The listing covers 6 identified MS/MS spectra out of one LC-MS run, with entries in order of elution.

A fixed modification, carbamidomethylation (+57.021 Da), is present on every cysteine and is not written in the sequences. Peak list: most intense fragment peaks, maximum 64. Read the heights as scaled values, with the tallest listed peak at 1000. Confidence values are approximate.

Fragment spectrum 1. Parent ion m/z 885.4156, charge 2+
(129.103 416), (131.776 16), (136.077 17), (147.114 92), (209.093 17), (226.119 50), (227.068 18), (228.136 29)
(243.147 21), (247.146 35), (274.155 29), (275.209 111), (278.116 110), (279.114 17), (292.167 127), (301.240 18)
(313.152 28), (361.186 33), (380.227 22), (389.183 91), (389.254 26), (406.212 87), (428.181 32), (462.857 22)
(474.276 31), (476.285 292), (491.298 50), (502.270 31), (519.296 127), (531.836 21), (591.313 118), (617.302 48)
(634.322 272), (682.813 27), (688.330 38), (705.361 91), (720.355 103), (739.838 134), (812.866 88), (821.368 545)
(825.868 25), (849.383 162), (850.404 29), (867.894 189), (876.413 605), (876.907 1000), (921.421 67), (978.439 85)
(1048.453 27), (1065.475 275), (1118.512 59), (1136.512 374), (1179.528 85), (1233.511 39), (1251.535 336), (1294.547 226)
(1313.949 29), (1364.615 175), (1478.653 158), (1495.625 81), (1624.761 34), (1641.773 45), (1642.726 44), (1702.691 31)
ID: KYNLDASEEEDSNKK (prob. 0.99)
Protein's organism: Homo sapiens
Precursor neutral mass: 1768.817 Da
Order not shown by the fragments: none
Marked peaks:
(129.103 416) y1-H2O, (131.776 16) ?, (136.077 17) immonium Y, (147.114 92) y1, (209.093 17) ?, (226.119 50) ?, (227.068 18) ?, (228.136 29) NL internal
(243.147 21) NK internal, (247.146 35) ?, (274.155 29) b2-H2O, (275.209 111) y2, (278.116 110) YN internal, (279.114 17) ?, (292.167 127) b2, (301.240 18) ?
(313.152 28) ?, (361.186 33) ?, (380.227 22) ?, (389.183 91) b3-NH3, (389.254 26) y3, (406.212 87) b3, (428.181 32) ?, (462.857 22) ?
(474.276 31) ?, (476.285 292) y4, (491.298 50) a4, (502.270 31) b4-NH3, (519.296 127) b4, (531.836 21) ?, (591.313 118) y5, (617.302 48) b5-NH3
(634.322 272) b5, (682.813 27) y12^2+, (688.330 38) b6-NH3, (705.361 91) b6, (720.355 103) y6, (739.838 134) y13^2+, (812.866 88) ?, (821.368 545) y14^2+
(825.868 25) ?, (849.383 162) ?, (850.404 29) ?, (867.894 189) ?, (876.413 605) prec-H2O^2+, (876.907 1000) prec-NH3^2+, (921.421 67) ?, (978.439 85) y8
(1048.453 27) y9-NH3, (1065.475 275) y9, (1118.512 59) y10-H2O, (1136.512 374) y10, (1179.528 85) b10, (1233.511 39) ?, (1251.535 336) y11, (1294.547 226) b11
(1313.949 29) ?, (1364.615 175) y12, (1478.653 158) y13, (1495.625 81) b13, (1624.761 34) ?, (1641.773 45) ?, (1642.726 44) ?, (1702.691 31) ?

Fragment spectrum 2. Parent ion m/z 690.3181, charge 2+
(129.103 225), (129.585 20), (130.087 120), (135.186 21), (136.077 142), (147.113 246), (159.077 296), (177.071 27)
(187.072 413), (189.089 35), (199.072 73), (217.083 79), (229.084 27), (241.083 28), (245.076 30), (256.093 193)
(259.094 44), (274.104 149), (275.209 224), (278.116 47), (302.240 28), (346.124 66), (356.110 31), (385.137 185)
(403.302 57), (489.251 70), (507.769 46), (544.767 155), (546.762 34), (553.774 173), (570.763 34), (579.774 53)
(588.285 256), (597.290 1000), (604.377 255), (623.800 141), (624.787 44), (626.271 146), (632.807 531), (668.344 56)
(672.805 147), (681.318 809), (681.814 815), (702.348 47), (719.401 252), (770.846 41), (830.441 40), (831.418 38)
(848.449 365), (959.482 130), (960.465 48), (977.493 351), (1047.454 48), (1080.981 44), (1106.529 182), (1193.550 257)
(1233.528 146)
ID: DASEEEDSNKKK (prob. 0.99)
Protein's organism: Homo sapiens
Precursor neutral mass: 1378.622 Da
Order not shown by the fragments: S8-N9
Marked peaks:
(129.103 225) y1-H2O, (129.585 20) ?, (130.087 120) y1-NH3, (135.186 21) ?, (136.077 142) ?, (147.113 246) y1, (159.077 296) a2, (177.071 27) ?
(187.072 413) b2, (189.089 35) SE-CO internal, (199.072 73) SE-H2O internal, (217.083 79) SE internal, (229.084 27) ?, (241.083 28) EE-H2O internal, (245.076 30) ED internal, (256.093 193) b3-H2O
(259.094 44) EE internal, (274.104 149) b3, (275.209 224) y2, (278.116 47) ?, (302.240 28) ?, (346.124 66) SEE internal, (356.110 31) ?, (385.137 185) b4-H2O
(403.302 57) y3, (489.251 70) y8^2+, (507.769 46) ?, (544.767 155) y9-H2O^2+, (546.762 34) ?, (553.774 173) y9^2+, (570.763 34) ?, (579.774 53) ?
(588.285 256) y10-H2O^2+, (597.290 1000) y10^2+, (604.377 255) y5, (623.800 141) y11-H2O^2+, (624.787 44) ?, (626.271 146) ?, (632.807 531) y11^2+, (668.344 56) ?
(672.805 147) ?, (681.318 809) prec-H2O^2+, (681.814 815) prec-NH3^2+, (702.348 47) ?, (719.401 252) y6, (770.846 41) ?, (830.441 40) y7-H2O, (831.418 38) y7-NH3
(848.449 365) y7, (959.482 130) y8-H2O, (960.465 48) y8-NH3, (977.493 351) y8, (1047.454 48) ?, (1080.981 44) ?, (1106.529 182) y9, (1193.550 257) ?
(1233.528 146) b11

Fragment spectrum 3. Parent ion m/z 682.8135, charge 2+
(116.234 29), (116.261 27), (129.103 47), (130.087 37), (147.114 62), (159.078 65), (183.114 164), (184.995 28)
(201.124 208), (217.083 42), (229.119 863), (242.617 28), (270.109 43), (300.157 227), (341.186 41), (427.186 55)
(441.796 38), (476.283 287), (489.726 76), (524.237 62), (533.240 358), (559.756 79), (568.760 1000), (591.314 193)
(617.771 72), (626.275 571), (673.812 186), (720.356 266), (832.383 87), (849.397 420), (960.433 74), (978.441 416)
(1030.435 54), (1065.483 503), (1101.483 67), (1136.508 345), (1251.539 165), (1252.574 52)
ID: LDASEEEDSNKK (prob. 0.99)
Protein's organism: Homo sapiens
Precursor neutral mass: 1363.612 Da
Order not shown by the fragments: S9-K11
Marked peaks:
(116.234 29) ?, (116.261 27) ?, (129.103 47) y1-H2O, (130.087 37) y1-NH3, (147.114 62) y1, (159.078 65) AS internal, (183.114 164) ?, (184.995 28) ?
(201.124 208) a2, (217.083 42) SE internal, (229.119 863) b2, (242.617 28) ?, (270.109 43) ?, (300.157 227) b3, (341.186 41) ?, (427.186 55) ?
(441.796 38) ?, (476.283 287) y4, (489.726 76) y8^2+, (524.237 62) y9-H2O^2+, (533.240 358) y9^2+, (559.756 79) y10-H2O^2+, (568.760 1000) y10^2+, (591.314 193) y5
(617.771 72) ?, (626.275 571) y11^2+, (673.812 186) prec-H2O^2+, (720.356 266) y6, (832.383 87) ?, (849.397 420) y7, (960.433 74) y8-H2O, (978.441 416) y8
(1030.435 54) ?, (1065.483 503) y9, (1101.483 67) ?, (1136.508 345) y10, (1251.539 165) y11, (1252.574 52) ?

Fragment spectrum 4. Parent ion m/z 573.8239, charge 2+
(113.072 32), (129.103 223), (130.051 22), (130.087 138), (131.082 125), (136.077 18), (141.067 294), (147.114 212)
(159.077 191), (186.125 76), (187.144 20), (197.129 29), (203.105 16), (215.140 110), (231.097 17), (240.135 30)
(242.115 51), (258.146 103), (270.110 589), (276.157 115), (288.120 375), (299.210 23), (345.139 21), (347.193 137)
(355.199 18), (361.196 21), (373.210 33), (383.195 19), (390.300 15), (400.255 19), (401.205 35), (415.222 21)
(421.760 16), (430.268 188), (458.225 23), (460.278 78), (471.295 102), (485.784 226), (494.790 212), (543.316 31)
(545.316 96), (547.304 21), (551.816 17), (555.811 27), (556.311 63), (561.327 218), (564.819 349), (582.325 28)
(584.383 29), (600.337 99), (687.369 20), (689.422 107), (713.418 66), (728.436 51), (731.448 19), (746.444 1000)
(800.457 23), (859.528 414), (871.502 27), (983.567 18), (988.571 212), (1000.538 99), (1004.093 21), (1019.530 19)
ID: GTEIGKTLAEK (prob. 0.99)
Protein's organism: Homo sapiens
Precursor neutral mass: 1145.633 Da
Order not shown by the fragments: none
Marked peaks:
(113.072 32) ?, (129.103 223) y1-H2O, (130.051 22) ?, (130.087 138) y1-NH3, (131.082 125) a2, (136.077 18) ?, (141.067 294) b2-H2O, (147.114 212) y1
(159.077 191) b2, (186.125 76) GK internal, (187.144 20) TL-CO internal, (197.129 29) TL-H2O internal, (203.105 16) TE-CO internal, (215.140 110) TL internal, (231.097 17) TE internal, (240.135 30) ?
(242.115 51) ?, (258.146 103) y2-H2O, (270.110 589) b3-H2O, (276.157 115) y2, (288.120 375) b3, (299.210 23) IGK internal, (345.139 21) ?, (347.193 137) y3
(355.199 18) ?, (361.196 21) ?, (373.210 33) a4, (383.195 19) b4-H2O, (390.300 15) ?, (400.255 19) IGKT internal, (401.205 35) b4, (415.222 21) TLAE internal
(421.760 16) ?, (430.268 188) y8^2+, (458.225 23) b5, (460.278 78) y4, (471.295 102) ?, (485.784 226) y9-H2O^2+, (494.790 212) y9^2+, (543.316 31) y5-H2O
(545.316 96) y10^2+, (547.304 21) ?, (551.816 17) ?, (555.811 27) ?, (556.311 63) ?, (561.327 218) y5, (564.819 349) prec-H2O^2+, (582.325 28) ?
(584.383 29) ?, (600.337 99) ?, (687.369 20) b7, (689.422 107) y6, (713.418 66) ?, (728.436 51) y7-H2O, (731.448 19) ?, (746.444 1000) y7
(800.457 23) b8, (859.528 414) y8, (871.502 27) ?, (983.567 18) ?, (988.571 212) y9, (1000.538 99) b10, (1004.093 21) ?, (1019.530 19) ?

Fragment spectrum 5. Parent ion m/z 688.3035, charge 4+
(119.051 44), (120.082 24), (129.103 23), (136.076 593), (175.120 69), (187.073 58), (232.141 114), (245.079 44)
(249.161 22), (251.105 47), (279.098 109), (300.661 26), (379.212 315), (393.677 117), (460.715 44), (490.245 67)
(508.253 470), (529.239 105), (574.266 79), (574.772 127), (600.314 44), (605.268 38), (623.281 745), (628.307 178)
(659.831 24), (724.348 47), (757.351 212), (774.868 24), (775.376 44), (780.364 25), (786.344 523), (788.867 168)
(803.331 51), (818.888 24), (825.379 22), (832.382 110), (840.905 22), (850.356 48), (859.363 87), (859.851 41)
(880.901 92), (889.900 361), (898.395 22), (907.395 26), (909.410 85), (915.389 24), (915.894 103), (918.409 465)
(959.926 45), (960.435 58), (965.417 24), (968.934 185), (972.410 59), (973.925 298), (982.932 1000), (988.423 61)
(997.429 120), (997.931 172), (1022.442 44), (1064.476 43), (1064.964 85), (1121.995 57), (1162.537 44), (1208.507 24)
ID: ERENVEYIEREESDGEYDEFGR (prob. 0.99)
Protein's organism: Homo sapiens
Precursor neutral mass: 2749.185 Da
Order not shown by the fragments: E1-N4
Marked peaks:
(119.051 44) ?, (120.082 24) immonium F, (129.103 23) ?, (136.076 593) immonium Y, (175.120 69) y1, (187.073 58) GE internal, (232.141 114) y2, (245.079 44) DE internal
(249.161 22) ?, (251.105 47) YD-CO internal, (279.098 109) YD internal, (300.661 26) ?, (379.212 315) y3, (393.677 117) y6^2+, (460.715 44) b7^2+, (490.245 67) y4-H2O
(508.253 470) y4, (529.239 105) b4, (574.266 79) ?, (574.772 127) ?, (600.314 44) a5, (605.268 38) y5-H2O, (623.281 745) y5, (628.307 178) b5
(659.831 24) b10^2+, (724.348 47) b11^2+, (757.351 212) b6, (774.868 24) ?, (775.376 44) ?, (780.364 25) b12-NH3^2+, (786.344 523) y6, (788.867 168) b12^2+
(803.331 51) ?, (818.888 24) ?, (825.379 22) ?, (832.382 110) b13^2+, (840.905 22) ?, (850.356 48) y14-H2O^2+, (859.363 87) y14^2+, (859.851 41) ?
(880.901 92) b14-H2O^2+, (889.900 361) b14^2+, (898.395 22) ?, (907.395 26) ?, (909.410 85) b15-H2O^2+, (915.389 24) y7, (915.894 103) y15^2+, (918.409 465) b15^2+
(959.926 45) ?, (960.435 58) ?, (965.417 24) ?, (968.934 185) ?, (972.410 59) y8, (973.925 298) b16-H2O^2+, (982.932 1000) b16^2+, (988.423 61) y16-H2O^2+
(997.429 120) y16^2+, (997.931 172) y16^2+ isotope, (1022.442 44) ?, (1064.476 43) ?, (1064.964 85) ?, (1121.995 57) ?, (1162.537 44) b9, (1208.507 24) ?

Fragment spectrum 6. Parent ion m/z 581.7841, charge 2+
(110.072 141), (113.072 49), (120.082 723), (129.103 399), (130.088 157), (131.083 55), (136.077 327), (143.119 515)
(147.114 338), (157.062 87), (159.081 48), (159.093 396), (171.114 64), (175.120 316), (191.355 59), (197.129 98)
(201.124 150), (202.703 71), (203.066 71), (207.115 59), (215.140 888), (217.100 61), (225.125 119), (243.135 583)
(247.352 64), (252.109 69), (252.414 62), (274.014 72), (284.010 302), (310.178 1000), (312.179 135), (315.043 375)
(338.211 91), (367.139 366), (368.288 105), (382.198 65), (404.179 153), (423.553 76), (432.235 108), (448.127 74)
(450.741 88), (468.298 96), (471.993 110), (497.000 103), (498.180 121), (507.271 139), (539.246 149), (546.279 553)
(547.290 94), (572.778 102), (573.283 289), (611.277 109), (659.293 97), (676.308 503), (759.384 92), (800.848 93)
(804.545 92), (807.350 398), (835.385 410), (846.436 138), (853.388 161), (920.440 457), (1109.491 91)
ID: ELLMHNDYK (prob. 0.99)
Precursor neutral mass: 1161.554 Da
Order not shown by the fragments: E1-L2, N6-D7
Marked peaks:
(110.072 141) immonium H, (113.072 49) ?, (120.082 723) ?, (129.103 399) y1-H2O, (130.088 157) y1-NH3, (131.083 55) ?, (136.077 327) immonium Y, (143.119 515) ?
(147.114 338) y1, (157.062 87) ?, (159.081 48) ?, (159.093 396) ?, (171.114 64) ?, (175.120 316) ?, (191.355 59) ?, (197.129 98) ?
(201.124 150) ?, (202.703 71) ?, (203.066 71) ?, (207.115 59) ?, (215.140 888) a2, (217.100 61) ?, (225.125 119) b2-H2O, (243.135 583) b2
(247.352 64) ?, (252.109 69) HN internal, (252.414 62) ?, (274.014 72) ?, (284.010 302) ?, (310.178 1000) y2, (312.179 135) ?, (315.043 375) ?
(338.211 91) b3-H2O, (367.139 366) HND internal, (368.288 105) ?, (382.198 65) ?, (404.179 153) y6^2+, (423.553 76) ?, (432.235 108) ?, (448.127 74) ?
(450.741 88) ?, (468.298 96) ?, (471.993 110) ?, (497.000 103) ?, (498.180 121) MHND internal, (507.271 139) ?, (539.246 149) y4, (546.279 553) ?
(547.290 94) ?, (572.778 102) prec-H2O^2+, (573.283 289) ?, (611.277 109) ?, (659.293 97) ?, (676.308 503) y5, (759.384 92) ?, (800.848 93) ?
(804.545 92) ?, (807.350 398) y6, (835.385 410) b7-H2O, (846.436 138) ?, (853.388 161) b7, (920.440 457) y7, (1109.491 91) ?

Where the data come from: The sample is from Homo sapiens. Spectra were acquired by HCD fragmentation.